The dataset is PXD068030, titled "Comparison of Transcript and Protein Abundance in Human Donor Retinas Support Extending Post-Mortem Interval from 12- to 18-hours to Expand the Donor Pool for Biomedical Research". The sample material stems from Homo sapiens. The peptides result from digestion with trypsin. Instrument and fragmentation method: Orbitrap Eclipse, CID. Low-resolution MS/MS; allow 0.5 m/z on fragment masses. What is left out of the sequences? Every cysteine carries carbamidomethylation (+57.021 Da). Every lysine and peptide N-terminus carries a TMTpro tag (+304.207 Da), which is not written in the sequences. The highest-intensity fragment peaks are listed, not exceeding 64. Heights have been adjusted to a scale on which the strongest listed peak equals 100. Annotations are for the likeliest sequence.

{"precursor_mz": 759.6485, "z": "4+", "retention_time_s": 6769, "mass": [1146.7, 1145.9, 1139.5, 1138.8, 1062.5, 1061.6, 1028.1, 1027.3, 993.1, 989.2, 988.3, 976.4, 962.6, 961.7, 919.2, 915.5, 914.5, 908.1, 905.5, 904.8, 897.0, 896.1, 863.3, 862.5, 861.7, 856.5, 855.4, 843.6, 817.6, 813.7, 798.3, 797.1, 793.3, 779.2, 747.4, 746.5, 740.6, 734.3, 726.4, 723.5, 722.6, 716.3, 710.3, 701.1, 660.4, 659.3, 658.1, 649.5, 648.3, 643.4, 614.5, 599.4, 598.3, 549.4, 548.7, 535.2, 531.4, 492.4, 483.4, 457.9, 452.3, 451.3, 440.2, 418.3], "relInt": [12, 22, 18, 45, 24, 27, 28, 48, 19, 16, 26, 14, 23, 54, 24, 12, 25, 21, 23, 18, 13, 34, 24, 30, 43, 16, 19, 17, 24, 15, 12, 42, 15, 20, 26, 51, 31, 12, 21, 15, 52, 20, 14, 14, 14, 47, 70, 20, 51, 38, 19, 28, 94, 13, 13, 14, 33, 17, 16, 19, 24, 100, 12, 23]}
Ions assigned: 451.3 [y1]; 598.3 [y2]; 726.4 [y3]; 855.4 [y4]; 492.4 [y5^2+]; 614.5 [y7^2+]; 658.1 [y8^2+]; 722.6 [y9^2+]; 779.2 [y10^2+]; 908.1 [y12^2+]; 988.3 [y13^2+]; 418.3 [b1]; 531.4 [b2]; 659.3 [b3]; 746.5 [b4]; 914.5 [b6]; 740.6 [b10^2+]; 797.1 [b11^2+]; 861.7 [b12^2+]; 1027.3 [b15^2+]; 896.1 [b13-H2O^2+]; 961.7 [b14-H2O^2+]; 843.6 [y11^2+ or b5]; 1061.6 [b7 or y14^2+]; 452.3 [y1 iso1]; 599.4 [y2 iso1]; 660.4 [b3 iso1]; 747.4 [b4 iso1]; 915.5 [b6 iso1]
Proposed peptides:
1) ILQSPAFCEELESMIQEQFK	0.99
Mods: only the fixed ones | Theoretical neutral mass: 3034.5641 Da | Precursor error: +0.3 ppm | Matched intensity: 60% | Cleavages seen: 16 of 19 | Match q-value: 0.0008 | Protein match: Alpha-adducin (ADD1, P35611) | Organism: Homo sapiens